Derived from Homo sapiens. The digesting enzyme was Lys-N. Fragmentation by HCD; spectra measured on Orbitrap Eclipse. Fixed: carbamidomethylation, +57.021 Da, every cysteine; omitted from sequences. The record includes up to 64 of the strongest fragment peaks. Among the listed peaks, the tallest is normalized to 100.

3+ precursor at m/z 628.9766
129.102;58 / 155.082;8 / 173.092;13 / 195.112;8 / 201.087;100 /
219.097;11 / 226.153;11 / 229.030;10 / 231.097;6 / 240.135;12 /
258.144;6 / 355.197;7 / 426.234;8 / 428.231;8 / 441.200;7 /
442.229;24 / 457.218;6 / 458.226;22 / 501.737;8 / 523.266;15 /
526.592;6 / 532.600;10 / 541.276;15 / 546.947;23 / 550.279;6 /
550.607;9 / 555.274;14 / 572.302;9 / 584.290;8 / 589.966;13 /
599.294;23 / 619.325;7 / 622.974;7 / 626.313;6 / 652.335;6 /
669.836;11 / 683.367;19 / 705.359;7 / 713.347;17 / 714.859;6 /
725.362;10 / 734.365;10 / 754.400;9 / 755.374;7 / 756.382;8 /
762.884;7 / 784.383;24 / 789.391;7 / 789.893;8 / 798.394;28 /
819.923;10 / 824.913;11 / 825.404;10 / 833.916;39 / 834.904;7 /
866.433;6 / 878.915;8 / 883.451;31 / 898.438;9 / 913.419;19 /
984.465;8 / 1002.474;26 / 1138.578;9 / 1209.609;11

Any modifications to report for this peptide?
Nope.

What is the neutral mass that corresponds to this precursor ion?
(m/z − 1.00728) × 3 = 1883.908 Da.

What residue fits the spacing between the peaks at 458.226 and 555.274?
Observed difference: 97.048. Matching residue: proline (P). Residue mass: 97.053.

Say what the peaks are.
219.097  y2 +EA
1002.474  y10
501.737  y10++
878.915  y17++
258.144  b2 +KE
458.226  b4 +EA
555.274  b5 +P
683.367  b6 +K
754.400  b7 +A
883.451  b8 +E
442.229  b8++
619.325  b11++ +PEK
669.836  b12++ +T
734.365  b13++ +E
762.884  b14++ +G
798.394  b15++ +A
833.916  b16++ +A
898.438  b17++ +E
201.087  y2-H2O
984.465  y10-H2O
705.359  y14-H2O++
240.135  b2-H2O
441.200  b4-NH3
866.433  b8-NH3
725.362  b13-H2O++
789.391  b15-H2O++
789.893  b15-NH3++
824.913  b16-H2O++
825.404  b16-NH3++
622.974  p-H2O+++
226.153  int(PK)
231.097  int(TE)
355.197  int(PEK)
426.234  int(EAPK)

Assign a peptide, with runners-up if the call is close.
KEEAPKAEPEKTEGAAEA
Certainty: 0.99

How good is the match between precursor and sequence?
We calculate m/z 628.9777, so the error is -1.7 ppm.

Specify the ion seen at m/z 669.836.
The peak at m/z 669.836 is assigned to b12++, which represents the first 12 residues (KEEAPKAEPEKT), charge 2+.

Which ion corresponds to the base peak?
m/z 201.087 = y2-H2O; the last 2 residues (EA), charge 1+ after loss of water.